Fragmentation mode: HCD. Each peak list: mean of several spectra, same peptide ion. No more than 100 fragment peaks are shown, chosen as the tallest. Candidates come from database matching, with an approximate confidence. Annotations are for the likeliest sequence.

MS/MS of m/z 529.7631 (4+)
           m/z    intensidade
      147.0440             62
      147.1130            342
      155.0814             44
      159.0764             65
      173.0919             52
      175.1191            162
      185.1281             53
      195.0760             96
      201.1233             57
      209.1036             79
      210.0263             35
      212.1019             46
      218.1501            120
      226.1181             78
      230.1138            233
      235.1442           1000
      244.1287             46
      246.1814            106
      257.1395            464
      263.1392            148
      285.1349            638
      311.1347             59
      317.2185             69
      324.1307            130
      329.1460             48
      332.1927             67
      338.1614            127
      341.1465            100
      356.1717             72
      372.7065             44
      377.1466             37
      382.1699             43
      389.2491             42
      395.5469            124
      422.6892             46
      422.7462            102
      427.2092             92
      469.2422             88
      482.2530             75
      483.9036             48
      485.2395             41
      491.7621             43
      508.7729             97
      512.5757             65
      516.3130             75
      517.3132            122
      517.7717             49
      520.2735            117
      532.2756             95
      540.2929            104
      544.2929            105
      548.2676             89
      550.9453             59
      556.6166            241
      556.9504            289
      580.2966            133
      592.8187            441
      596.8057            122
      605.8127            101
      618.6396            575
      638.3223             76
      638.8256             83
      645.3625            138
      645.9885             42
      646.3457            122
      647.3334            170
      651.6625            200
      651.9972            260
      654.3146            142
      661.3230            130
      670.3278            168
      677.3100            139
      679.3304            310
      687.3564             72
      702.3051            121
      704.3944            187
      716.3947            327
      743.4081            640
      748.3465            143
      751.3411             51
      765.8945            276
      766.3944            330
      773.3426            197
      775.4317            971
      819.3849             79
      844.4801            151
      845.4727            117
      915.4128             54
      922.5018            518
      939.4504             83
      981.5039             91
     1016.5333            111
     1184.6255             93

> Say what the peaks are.
147.1130: y(1)
246.1814: y(2)
317.2185: y(3)
516.3130: y(5)
645.3625: y(6)
716.3947: y(7)
844.4801: y(8)
422.7462: y(8)++
1016.5333: y(10)
508.7729: y(10)++
544.2929: y(11)++
1184.6255: y(12)
592.8187: y(12)++
395.5469: y(12)+++
765.8945: y(16)++
556.6166: y(17)+++
580.2966: y(18)+++
618.6396: y(19)+++
651.6625: y(20)+++
263.1392: b(2)
235.1442: a(2)
226.1181: int(PAG)
311.1347: int(EAQ-H2O)
324.1307: int(N(+0.98)AH)
329.1460: int(EAQ)
341.1465: int(PAGD)
469.2422: int(PAGDK)
556.9504: y(17)+++ isotope
651.9972: y(20)+++ isotope
766.3944: y(16)++ isotope
845.4727: y(8) isotope

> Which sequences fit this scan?
1. YVN(+0.98)AHGTSTPAGDKAEAQAVK - secure